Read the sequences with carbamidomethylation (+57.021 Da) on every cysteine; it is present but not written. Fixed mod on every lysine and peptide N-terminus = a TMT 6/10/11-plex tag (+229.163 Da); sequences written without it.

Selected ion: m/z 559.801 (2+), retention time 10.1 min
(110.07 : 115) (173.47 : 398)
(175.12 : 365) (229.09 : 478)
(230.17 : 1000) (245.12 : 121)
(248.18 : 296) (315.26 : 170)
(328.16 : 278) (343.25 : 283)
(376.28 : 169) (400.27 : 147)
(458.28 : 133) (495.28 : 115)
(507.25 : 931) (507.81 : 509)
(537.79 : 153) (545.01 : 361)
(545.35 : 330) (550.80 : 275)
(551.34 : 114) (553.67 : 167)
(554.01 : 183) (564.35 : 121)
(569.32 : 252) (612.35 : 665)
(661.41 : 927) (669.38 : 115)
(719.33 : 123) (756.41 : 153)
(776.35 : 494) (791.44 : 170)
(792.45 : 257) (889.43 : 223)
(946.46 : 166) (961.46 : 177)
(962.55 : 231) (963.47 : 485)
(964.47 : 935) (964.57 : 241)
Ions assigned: y1+ = 175.12, y5+ = 507.25, y7+ = 719.33, y8+ = 776.35, b1+ = 343.25, b2+ = 400.27, b4+ = 612.35, b5+ = 669.38, b6+ = 756.41, y2-NH3+ = 245.12, a1+ = 315.26, prec-H2O++ = 550.80, intact tag = 230.17
Matches:
- LGPDGSTSR	99%
Chemical formula: C43[13C]4H80N13[15N]O17; Share of listed intensity explained: 38%; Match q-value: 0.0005; Precursor neutral mass: 1117.587 Da; Residues whose order the peaks leave open: P3-D4, T7-S8

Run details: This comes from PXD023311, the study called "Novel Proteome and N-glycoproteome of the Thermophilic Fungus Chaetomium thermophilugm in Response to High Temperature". The sample was taken from Thermochaetoides thermophila. Experimental condition: strain: CGMCC 3.17990; material: mycelium; medium: CCM medium; time: 3 days growth; temperature: 30, 50 and 55 °C mixed in one TMT set; fraction: 16. The digest was prepared with trypsin. Acquired on Q Exactive Plus with HCD.